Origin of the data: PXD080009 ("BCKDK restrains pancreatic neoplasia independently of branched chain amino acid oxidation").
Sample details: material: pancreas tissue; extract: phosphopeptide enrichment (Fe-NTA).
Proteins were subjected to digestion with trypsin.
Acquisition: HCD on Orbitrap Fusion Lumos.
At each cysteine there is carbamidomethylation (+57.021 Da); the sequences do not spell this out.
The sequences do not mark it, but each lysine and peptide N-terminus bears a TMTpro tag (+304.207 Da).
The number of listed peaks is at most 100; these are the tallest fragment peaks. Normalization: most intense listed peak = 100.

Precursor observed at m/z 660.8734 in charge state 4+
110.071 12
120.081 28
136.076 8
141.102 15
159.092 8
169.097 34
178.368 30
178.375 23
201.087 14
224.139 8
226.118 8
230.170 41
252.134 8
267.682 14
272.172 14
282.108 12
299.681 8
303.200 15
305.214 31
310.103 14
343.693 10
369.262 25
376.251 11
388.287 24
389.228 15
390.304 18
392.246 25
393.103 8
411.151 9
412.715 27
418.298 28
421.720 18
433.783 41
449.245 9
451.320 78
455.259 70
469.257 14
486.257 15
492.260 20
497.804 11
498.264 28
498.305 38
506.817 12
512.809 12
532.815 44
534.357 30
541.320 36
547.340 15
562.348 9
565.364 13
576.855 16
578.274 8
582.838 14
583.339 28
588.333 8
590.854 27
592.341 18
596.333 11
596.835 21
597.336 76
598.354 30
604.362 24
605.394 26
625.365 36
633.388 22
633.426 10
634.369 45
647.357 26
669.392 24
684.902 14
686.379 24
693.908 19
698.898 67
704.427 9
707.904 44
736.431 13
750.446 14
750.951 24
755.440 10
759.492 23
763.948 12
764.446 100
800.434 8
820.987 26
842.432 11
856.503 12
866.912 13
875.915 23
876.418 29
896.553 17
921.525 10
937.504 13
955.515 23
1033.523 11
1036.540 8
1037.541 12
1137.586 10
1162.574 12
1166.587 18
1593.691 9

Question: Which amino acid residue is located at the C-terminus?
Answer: K (lysine).

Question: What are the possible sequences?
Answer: LLVEHQGVSFLLAEMAM(+15.99)K, probability 0.99

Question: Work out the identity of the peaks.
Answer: 451.320 y1, 598.354 y2, 299.681 y2²⁺, 669.392 y3, 800.434 y4, 418.298 b1, 759.492 b4, 896.553 b5, 512.809 b6²⁺, 541.320 b7²⁺, 590.854 b8²⁺, 634.369 b9²⁺, 707.904 b10²⁺, 764.446 b11²⁺, 820.987 b12²⁺, 856.503 b13²⁺, 534.357 y2-CH4SO, 267.682 y2-CH4SO²⁺, 605.394 y3-CH4SO, 736.431 y4-CH4SO, 625.365 b9-H2O²⁺, 698.898 b10-H2O²⁺, 755.440 b11-H2O²⁺, 390.304 a1, 110.071 imm. H, 120.081 imm. F, 305.214 intact tag